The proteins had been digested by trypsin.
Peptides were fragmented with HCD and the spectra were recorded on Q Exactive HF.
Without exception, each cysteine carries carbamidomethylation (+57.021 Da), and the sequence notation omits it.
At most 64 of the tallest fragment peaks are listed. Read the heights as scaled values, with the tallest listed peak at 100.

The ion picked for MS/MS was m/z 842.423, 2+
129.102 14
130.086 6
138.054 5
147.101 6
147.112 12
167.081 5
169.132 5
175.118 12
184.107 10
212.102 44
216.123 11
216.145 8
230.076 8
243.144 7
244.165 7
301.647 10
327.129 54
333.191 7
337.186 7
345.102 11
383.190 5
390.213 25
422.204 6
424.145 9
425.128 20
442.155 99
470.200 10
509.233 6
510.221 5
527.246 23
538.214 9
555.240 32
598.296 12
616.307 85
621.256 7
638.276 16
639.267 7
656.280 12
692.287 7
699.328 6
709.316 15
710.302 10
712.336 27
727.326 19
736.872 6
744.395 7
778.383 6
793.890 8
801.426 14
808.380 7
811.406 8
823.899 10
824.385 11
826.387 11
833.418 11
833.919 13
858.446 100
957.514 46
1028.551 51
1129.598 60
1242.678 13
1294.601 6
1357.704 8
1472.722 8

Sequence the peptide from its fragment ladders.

Precursor neutral mass is 1682.831 Da (m/z 842.423, charge state 2+).

y ions read from the C-terminal end; the starting point is water plus a proton (19.018):
y1 147.112: +128.094 = K
y2 333.191: +186.079 = W
y3 390.213: +57.022 = G
y5 616.307: +226.094 = a gap that may be E + P (this step gives no order)
y6 744.395: +128.088 = K
y7 801.426: +57.031 = G
y8 858.446: +57.020 = G
y9 957.514: +99.068 = V
y10 1028.551: +71.037 = A
y11 1129.598: +101.047 = T
y12 1242.678: +113.080 = L/I
y13 1357.704: +115.026 = D
y14 1472.722: +115.018 = D
The whole peptide (MH+) lies 211.12 above the last y ion, matching a gap, not read here

b series, read from the N-terminus, starting from a proton (1.007):
b2 212.102: +211.095 = a gap that may be N + P (this step gives no order)
b3 327.129: +115.027 = D
b4 442.155: +115.026 = D
b5 555.240: +113.085 = L/I
b6 656.280: +101.040 = T
b7 727.326: +71.046 = A
b8 826.387: +99.061 = V

Result: {211.095}DDLTAVGGK{226.094}GWK, incomplete where a mass is shown. L = Leu or Ile.

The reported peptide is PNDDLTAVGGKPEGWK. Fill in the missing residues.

211.095: PN, 211.096 by calculation
226.094: PE, 226.095 by calculation
Whole peptide: calculated 1682.826 Da, measured 1682.831.

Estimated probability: 99%
Peaks accounted for: y1 = 147.112 | y2 = 333.191 | y3 = 390.213 | y5 = 616.307 | y6 = 744.395 | y7 = 801.426 | y8 = 858.446 | y9 = 957.514 | y10 = 1028.551 | y11 = 1129.598 | y12 = 1242.678 | y13 = 1357.704 | y14 = 1472.722 | y14++ = 736.872 | y15++ = 793.890 | b2 = 212.102 | b3 = 327.129 | b4 = 442.155 | b5 = 555.240 | b6 = 656.280 | b7 = 727.326 | b8 = 826.387 | y1-H2O = 129.102 | y1-NH3 = 130.086 | y5-H2O = 598.296 | b4-H2O = 424.145 | b4-NH3 = 425.128 | b5-NH3 = 538.214 | b6-H2O = 638.276 | b6-NH3 = 639.267 | b7-H2O = 709.316 | b7-NH3 = 710.302 | b8-H2O = 808.380 | a2 = 184.107 | a5 = 527.246 | a7 = 699.328 | parent-H2O++ = 833.418 | int. ND = 230.076 | int. GGK = 243.144 | int. NDD = 345.102 | int. PEGW = 470.200 | parent-H2O++ M+1 = 833.919